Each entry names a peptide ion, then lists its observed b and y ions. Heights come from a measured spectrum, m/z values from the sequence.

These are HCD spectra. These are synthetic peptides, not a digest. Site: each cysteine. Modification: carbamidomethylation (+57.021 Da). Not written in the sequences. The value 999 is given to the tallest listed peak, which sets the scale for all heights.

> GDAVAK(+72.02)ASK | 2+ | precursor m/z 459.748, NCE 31
147.113 199 y1
173.056 242 b2
234.145 129 y2
244.093 481 b3
253.153 1 y4++
288.671 15 y5++
305.182 203 y3
338.205 56 y6++
343.161 50 b4
373.724 14 y7++
414.198 17 b5
431.237 12 y8++
505.298 202 y4
576.335 999 y5
614.314 6 b6
675.404 352 y6
685.352 7 b7
746.441 209 y7
772.384 58 b8
861.468 1 y8

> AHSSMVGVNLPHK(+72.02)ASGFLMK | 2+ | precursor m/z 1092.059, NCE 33
147.113 75 y1
209.103 999 b2
296.135 385 b3
383.167 192 b4
514.208 255 b5
613.276 200 b6
670.298 113 b7
769.366 95 b8
883.409 82 b9
996.493 106 b10
1570.841 135 y14
1975.014 51 y18

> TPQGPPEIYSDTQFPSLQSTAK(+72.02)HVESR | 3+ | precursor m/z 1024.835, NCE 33
175.119 180 y1
199.108 134 b2
262.151 425 y2
314.164 48 y5++
327.166 63 b3
384.188 196 b4
391.194 351 y3
490.262 218 y4
500.265 61 y8++
543.781 67 y9++
627.321 570 y5
664.352 77 y11++
707.336 199 b7
756.394 532 y13++
820.420 436 b8
827.437 271 y6
829.928 173 y14++
898.474 313 y7
983.483 228 b9
999.522 265 y8
1070.515 100 b10
1086.554 776 y9
1185.542 261 b11
1214.612 605 y10
1286.590 112 b12
1327.696 155 y11
1414.729 219 y12
1511.781 999 y13
1561.717 75 b14
1658.850 133 y14

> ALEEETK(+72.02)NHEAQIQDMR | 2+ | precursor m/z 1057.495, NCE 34
175.119 554 y1
185.128 188 b2
306.159 999 y2
314.171 72 b3
421.186 106 y3
443.214 78 b4
549.245 219 y4
662.329 190 y5
721.346 65 y11++
771.870 108 y12++
790.388 188 y6
836.391 62 y13++
861.425 335 y7
900.913 82 y14++
965.434 81 y15++
990.467 385 y8
1127.526 442 y9
1241.569 499 y10
1253.564 106 b10
1441.685 236 y11
1452.660 114 b12
1542.733 135 y12

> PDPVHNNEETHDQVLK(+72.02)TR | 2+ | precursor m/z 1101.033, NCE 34
175.119 687 y1
213.087 624 b2
276.167 178 y2
310.140 371 b3
476.283 441 y3
546.267 278 b5
589.367 254 y4
660.310 156 b6
688.435 253 y5
816.494 999 y6
828.403 219 y13++
896.932 762 y14++
931.521 372 y7
946.466 195 y15++
994.993 818 y16++
1068.580 410 y8
1169.627 582 y9
1298.670 359 y10
1427.713 242 y11
1541.755 454 y12
1655.798 568 y13
1792.857 276 y14

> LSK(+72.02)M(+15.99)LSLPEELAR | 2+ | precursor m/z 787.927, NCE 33
175.119 372 y1
201.123 73 b2
246.156 94 y2
359.240 84 y3
401.239 122 b3
488.283 85 y4
548.275 104 b4
661.359 37 b5
687.869 46 y11++
714.378 999 y6
827.462 274 y7
914.494 767 y8
1027.578 504 y9
1174.614 198 y10

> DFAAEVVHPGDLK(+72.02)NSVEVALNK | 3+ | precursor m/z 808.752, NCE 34
147.113 133 y1
261.156 324 y2
263.103 999 b2
334.140 521 b3
374.240 195 y3
405.177 112 b4
445.277 254 y4
534.219 58 b5
544.345 135 y5
633.288 62 b6
673.388 148 y6
732.356 31 b7
772.456 76 y7
778.420 78 y14++
846.949 90 y15++
859.488 83 y8
869.415 57 b8
876.434 36 b16++
896.484 50 y16++
946.018 32 y17++
973.531 170 y9
990.489 24 b18++
1010.539 56 y18++
1046.058 71 y19++
1081.576 92 y20++
1138.516 27 b11
1173.647 42 y10
1251.600 43 b12
1286.731 38 y11
1451.717 23 b13
1458.780 47 y13
1555.833 306 y14
1692.891 31 y15

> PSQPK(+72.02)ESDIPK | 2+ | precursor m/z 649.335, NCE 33
147.113 999 y1
185.092 211 b2
244.166 201 y2
357.250 254 y3
472.277 221 y4
688.351 235 y6
888.467 237 y7
1113.579 197 y9

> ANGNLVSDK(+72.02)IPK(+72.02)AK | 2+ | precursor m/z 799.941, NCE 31
147.113 175 y1
186.087 111 b2
218.150 86 y2
243.109 81 b3
357.152 61 b4
418.266 23 y3
470.236 110 b5
515.319 999 y4
628.403 96 y5
656.336 7 b7
691.370 20 b12++
726.888 4 b13++
828.519 73 y6
943.546 87 y7
1030.578 524 y8
1084.563 25 b10
1129.646 323 y9
1242.730 26 y10
1356.773 3 y11
1413.795 10 y12